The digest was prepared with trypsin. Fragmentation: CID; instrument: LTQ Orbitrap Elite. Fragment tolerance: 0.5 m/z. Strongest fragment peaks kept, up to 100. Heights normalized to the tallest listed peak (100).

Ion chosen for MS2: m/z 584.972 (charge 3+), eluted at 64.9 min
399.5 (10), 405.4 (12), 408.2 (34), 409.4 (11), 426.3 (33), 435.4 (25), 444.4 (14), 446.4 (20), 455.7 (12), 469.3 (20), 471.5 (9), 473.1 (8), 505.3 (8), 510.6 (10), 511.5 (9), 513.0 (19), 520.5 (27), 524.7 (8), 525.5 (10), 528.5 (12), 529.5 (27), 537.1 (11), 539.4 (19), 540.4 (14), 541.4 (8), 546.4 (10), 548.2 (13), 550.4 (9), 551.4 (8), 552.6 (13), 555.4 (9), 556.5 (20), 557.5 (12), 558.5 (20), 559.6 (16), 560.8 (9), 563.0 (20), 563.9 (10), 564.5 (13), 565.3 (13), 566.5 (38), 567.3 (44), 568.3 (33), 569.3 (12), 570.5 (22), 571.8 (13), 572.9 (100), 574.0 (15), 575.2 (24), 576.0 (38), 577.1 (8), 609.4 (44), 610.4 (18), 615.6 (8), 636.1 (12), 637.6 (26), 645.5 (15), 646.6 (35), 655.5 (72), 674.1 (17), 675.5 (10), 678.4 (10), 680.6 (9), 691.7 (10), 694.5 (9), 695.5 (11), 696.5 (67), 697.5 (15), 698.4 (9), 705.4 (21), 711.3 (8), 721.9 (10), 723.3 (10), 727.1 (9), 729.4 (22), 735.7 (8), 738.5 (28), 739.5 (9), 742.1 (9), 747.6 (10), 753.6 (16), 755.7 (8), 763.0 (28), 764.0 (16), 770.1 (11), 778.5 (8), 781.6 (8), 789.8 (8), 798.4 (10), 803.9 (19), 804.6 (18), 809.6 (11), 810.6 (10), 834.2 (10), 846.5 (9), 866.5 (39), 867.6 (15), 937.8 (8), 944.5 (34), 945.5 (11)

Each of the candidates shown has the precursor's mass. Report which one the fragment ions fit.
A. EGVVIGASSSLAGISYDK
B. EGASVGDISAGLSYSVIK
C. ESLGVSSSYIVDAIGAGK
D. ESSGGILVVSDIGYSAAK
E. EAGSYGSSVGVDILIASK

B, that is, EGASVGDISAGLSYSVIK. Number of matched b and y ions: 5 for A, 14 for B, 2 for C, 4 for D and 3 for E.

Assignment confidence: 99%
Interpreted peaks: b5-H2O at 426.3, y4 at 446.4, y9++ at 469.3, y10++ at 513.0, b12++ at 529.5, b13++ at 572.9, y5 at 609.4, y5 13C at 610.4, y13++ at 655.5, y6 at 696.5, y6 13C at 697.5, b8 at 729.4, b16++ at 747.6, y7 at 809.6, y8 at 866.5, y8 13C at 867.6, b11 at 944.5, b11 13C at 945.5